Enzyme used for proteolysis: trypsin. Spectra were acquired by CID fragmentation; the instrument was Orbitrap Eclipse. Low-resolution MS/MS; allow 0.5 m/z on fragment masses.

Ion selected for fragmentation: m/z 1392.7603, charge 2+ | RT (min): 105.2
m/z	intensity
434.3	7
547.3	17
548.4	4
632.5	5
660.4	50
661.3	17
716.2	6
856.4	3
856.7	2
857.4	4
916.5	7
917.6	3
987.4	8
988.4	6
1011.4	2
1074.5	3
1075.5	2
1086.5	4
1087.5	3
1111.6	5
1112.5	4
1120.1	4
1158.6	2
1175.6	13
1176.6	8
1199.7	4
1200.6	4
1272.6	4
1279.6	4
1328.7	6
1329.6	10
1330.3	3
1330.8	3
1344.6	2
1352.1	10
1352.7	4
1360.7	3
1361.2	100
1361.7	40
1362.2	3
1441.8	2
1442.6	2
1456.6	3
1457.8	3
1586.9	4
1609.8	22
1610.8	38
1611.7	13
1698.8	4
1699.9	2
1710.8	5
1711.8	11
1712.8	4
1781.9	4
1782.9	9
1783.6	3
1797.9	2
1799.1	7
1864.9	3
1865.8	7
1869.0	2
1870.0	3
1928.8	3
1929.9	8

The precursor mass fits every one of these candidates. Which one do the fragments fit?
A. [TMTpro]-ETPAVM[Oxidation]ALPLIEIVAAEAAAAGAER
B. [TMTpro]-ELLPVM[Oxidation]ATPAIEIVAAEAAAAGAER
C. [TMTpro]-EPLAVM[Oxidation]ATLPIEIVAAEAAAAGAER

B
b and y ions that find a matching peak: 14 for A, 22 for B and 13 for C.

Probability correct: 99%
Explained peaks: 716.2: y8, 916.5: y10, 987.4: y11, 1086.5: y12, 1199.7: y13, 1328.7: y14, 1441.8: y15, 1609.8: y17, 1710.8: y18, 1781.9: y19, 1928.8: y20, 434.3: b1, 547.3: b2, 660.4: b3, 856.4: b5, 1074.5: b7, 1175.6: b8, 1272.6: b9, 1698.8: b13, 1797.9: b14, 1869.0: b15, 1158.6: b8-NH3, 632.5: a3, 548.4: b2 iso1, 661.3: b3 iso1, 917.6: y10 iso1, 988.4: y11 iso1, 1075.5: b7 iso1, 1087.5: y12 iso1, 1176.6: b8 iso1, 1442.6: y15 iso1, 1699.9: b13 iso1, 1870.0: b15 iso1